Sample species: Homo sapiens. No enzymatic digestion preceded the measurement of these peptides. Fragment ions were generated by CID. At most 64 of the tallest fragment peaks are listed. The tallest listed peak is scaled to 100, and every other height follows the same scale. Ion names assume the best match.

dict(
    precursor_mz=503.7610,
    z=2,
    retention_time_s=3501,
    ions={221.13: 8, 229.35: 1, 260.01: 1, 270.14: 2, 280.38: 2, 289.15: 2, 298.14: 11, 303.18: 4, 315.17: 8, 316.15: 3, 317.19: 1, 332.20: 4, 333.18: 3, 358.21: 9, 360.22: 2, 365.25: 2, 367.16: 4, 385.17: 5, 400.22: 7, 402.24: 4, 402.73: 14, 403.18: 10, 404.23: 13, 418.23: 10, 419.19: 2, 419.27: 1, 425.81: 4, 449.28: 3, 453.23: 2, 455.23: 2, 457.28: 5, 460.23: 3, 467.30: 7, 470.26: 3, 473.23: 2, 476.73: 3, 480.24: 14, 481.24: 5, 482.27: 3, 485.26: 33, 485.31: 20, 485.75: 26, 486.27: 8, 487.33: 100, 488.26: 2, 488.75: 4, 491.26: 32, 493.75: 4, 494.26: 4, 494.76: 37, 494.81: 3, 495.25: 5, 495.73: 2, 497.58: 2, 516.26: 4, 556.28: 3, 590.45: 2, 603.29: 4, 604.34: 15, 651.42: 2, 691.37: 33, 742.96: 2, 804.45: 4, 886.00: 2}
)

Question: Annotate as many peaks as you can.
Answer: 303.18 -> y2 +QR, 404.23 -> y3 +T, 491.26 -> y4 +S, 604.34 -> y5 +L, 691.37 -> y6 +S, 804.45 -> y7 +L, 402.73 -> y7²⁺, 316.15 -> b3 +DSL, 403.18 -> b4 +S, 516.26 -> b5 +L, 603.29 -> b6 +S, 298.14 -> b3-H2O, 385.17 -> b4-H2O, 494.76 -> precursor-H2O²⁺, 495.25 -> precursor-NH3²⁺

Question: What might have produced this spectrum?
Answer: DSLSLSTQR
ID confidence: near certain, 98%

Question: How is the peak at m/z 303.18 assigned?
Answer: The peak at m/z 303.18 is y2: the last 2 residues (QR), charge 1+.